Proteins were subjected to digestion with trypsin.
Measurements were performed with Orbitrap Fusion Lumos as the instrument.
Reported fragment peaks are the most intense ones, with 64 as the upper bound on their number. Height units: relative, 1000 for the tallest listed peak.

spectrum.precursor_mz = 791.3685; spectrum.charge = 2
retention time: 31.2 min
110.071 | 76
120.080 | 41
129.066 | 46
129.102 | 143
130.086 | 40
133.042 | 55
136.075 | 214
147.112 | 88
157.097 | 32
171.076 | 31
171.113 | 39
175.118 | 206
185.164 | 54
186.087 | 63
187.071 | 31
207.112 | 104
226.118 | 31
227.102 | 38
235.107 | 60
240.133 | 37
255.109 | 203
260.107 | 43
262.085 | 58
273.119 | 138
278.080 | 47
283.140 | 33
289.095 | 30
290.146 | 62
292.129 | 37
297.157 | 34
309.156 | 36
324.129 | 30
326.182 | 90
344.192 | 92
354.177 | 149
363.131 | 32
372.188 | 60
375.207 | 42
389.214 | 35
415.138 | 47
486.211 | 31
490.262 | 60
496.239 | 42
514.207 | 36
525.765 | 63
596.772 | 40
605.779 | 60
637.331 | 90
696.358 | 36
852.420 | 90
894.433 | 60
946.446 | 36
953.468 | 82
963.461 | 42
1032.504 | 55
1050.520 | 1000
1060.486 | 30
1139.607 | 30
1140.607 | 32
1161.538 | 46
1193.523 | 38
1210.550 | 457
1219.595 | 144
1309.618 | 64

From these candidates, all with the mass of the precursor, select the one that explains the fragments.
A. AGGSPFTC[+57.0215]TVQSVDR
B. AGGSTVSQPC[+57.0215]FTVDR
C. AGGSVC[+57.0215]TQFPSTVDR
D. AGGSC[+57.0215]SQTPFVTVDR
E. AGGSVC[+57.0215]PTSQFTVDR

It's E: AGGSVC[+57.0215]PTSQFTVDR.

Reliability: very high, 99%
Peak labels: 1050.52 [y9]; 1210.55 [y10]; 175.12 [y1]; 255.11 [b4-18]; 354.18 [b5-18]; 273.12 [b4]; 344.19 [a5]; 637.33 [y5]; 852.42 [y7]; 953.47 [y8]; 1309.62 [y11]; 186.09 [b3]; 525.77 [y9^2+]; 290.15 [y2]; 605.78 [y10^2+]; 372.19 [b5]; 490.26 [y4]; 1032.50 [y9-18]; 133.04 [immonium C(cam)]; 129.07 [b2]; 260.11 [VC[+57.0215] internal]; 120.08 [immonium F]; 596.77 [y10-18^2+]; 1193.52 [b12]; 514.21 [b6-18]; 389.21 [y3]
Probably co-isolated: YAGETNSYSLYADK (2+, m/z 791.36): 147.11 [y1]; 235.11 [b2]; 292.13 [b3]; 496.24 [y4]; 696.36 [y6]; 946.45 [y8]; 1060.49 [y9]; 1161.54 [y10]